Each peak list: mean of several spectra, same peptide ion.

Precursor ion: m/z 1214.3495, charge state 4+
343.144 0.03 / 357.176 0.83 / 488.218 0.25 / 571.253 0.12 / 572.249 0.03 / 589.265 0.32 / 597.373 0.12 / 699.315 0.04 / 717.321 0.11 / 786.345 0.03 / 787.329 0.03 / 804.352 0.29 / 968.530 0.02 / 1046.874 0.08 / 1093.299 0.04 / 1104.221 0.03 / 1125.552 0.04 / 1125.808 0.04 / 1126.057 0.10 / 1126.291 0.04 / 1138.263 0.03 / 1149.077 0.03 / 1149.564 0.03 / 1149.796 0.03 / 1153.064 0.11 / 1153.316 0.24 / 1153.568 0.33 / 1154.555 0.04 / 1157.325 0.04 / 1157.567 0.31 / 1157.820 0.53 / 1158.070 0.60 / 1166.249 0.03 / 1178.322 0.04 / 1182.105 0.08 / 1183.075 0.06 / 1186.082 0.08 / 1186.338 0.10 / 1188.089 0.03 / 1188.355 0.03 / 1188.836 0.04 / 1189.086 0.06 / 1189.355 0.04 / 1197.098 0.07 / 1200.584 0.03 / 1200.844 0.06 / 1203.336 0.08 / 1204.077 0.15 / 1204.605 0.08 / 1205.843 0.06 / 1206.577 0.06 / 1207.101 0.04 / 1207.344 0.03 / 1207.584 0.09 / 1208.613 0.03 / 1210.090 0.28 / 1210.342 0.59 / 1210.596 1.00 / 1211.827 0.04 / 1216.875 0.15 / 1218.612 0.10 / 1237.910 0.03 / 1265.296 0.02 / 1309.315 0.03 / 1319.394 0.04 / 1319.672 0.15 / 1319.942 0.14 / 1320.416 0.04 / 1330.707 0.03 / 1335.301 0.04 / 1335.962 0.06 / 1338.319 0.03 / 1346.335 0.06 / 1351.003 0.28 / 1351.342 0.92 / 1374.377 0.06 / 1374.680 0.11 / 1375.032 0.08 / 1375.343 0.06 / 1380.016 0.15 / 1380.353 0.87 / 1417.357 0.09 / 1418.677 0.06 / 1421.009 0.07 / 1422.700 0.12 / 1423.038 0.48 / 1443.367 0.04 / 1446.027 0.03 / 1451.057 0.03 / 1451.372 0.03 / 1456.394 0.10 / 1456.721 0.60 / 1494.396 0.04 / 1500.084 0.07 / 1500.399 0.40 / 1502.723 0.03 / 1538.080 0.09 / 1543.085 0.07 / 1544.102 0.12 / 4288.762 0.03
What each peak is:
597.373 → y6
1330.707 → y11
1351.003 → y37+++
1380.016 → y38+++
1422.700 → y39+++
1456.394 → y40+++
1500.084 → y41+++
1157.325 → y42++++
357.176 → b3
488.218 → b4
589.265 → b5
717.321 → b6
804.352 → b7
571.253 → b5-H2O
572.249 → b5-NH3
699.315 → b6-H2O
786.345 → b7-H2O
787.329 → b7-NH3
1210.090 → parent-NH3++++
1210.342 → parent-NH3++++ iso1
1210.596 → parent-NH3++++ iso2
1351.342 → y37+++ iso1
1423.038 → y39+++ iso1
Matches:
#1 DIQMTQSPSTLSASVGDRVTITC[+57.0215]SASSRVGYMHWYQQKPGKAPK (prob. 0.60)
#2 something else (prob. 0.40)

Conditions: How were the ions fragmented? By HCD.